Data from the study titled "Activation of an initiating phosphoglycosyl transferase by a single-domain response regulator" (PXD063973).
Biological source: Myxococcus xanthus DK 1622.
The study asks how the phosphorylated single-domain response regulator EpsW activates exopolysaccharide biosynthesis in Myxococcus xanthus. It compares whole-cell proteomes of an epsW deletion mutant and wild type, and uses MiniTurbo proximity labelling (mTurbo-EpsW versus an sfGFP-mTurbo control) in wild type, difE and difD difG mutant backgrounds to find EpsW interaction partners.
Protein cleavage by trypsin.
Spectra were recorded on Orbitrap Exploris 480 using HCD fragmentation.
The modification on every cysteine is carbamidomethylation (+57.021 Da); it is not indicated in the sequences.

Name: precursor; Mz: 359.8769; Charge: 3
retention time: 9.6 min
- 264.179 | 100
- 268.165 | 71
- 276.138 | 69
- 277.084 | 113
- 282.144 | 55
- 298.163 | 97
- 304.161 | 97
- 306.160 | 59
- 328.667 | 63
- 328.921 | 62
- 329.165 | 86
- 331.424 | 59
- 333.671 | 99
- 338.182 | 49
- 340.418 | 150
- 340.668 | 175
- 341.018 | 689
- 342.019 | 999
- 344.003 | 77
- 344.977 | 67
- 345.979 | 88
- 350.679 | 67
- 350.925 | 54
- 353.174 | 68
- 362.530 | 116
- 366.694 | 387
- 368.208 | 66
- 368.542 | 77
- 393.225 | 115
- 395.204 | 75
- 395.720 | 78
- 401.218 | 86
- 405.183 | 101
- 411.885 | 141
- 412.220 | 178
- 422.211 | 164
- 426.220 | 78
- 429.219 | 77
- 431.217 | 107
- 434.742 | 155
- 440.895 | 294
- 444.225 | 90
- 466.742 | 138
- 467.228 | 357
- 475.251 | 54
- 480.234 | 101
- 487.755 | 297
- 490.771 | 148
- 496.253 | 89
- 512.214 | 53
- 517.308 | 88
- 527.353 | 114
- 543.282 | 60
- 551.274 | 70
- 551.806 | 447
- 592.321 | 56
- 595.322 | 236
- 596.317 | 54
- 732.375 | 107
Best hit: ERGHAPGILK (0.70)
Observed mass: 1076.609 Da
Ions assigned: 527.353 y5; 264.179 y5++; 480.234 b4; 551.274 b5 +A; 276.138 b5++; 353.174 b7++ +PG